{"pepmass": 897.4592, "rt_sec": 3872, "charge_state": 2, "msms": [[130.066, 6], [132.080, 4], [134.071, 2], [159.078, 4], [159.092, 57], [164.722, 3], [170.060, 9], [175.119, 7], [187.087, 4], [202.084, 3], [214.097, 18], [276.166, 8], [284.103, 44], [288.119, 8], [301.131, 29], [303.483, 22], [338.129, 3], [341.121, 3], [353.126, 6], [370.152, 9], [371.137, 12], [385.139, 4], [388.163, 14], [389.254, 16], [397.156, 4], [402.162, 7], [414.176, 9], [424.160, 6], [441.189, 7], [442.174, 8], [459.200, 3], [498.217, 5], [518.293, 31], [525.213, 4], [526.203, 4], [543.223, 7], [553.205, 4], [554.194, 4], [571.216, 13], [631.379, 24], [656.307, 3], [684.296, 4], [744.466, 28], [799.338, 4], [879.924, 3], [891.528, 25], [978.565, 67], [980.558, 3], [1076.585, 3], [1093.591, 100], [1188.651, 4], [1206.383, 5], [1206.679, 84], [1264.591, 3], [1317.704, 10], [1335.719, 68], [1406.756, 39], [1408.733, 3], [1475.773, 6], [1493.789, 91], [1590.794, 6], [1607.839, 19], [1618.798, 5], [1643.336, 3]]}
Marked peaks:
  175.119 y1
  276.166 y2
  389.254 y3
  518.293 y4
  631.379 y5
  744.466 y6
  891.528 y7
  978.565 y8
  1093.591 y9
  1206.679 y10
  1335.719 y11
  1406.756 y12
  1493.789 y13
  1607.839 y14
  301.131 b2
  388.163 b3
  459.200 b4
  1317.704 y11-H2O
  1475.773 y13-H2O
  1590.794 y14-NH3
  284.103 b2-NH3
  370.152 b3-H2O
  371.137 b3-NH3
  441.189 b4-H2O
  442.174 b4-NH3
  571.216 b5-NH3
  684.296 b6-NH3
  159.078 internal SA
  202.084 internal NS
  288.119 internal SAE
  402.162 internal NSAE
  159.092 immonium W
Peptide matches:
1. WNSAELDSFLIEITR, probability 0.99
PTMs: none
Calculated mass: 1792.8996 Da
Precursor error: +2.4 ppm
Bond coverage: 14 of 14
Protein match: 6-phosphogluconate dehydrogenase, decarboxylating (Pgd, P41572)
Species: Drosophila melanogaster

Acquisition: Sample source (organism): Drosophila melanogaster. Sample conditions: material: cultured cells; medium: Schneider's Drosophila medium; time: 48 h. The proteins underwent trypsin digestion. Instrument and fragmentation method: Q Exactive HF, HCD.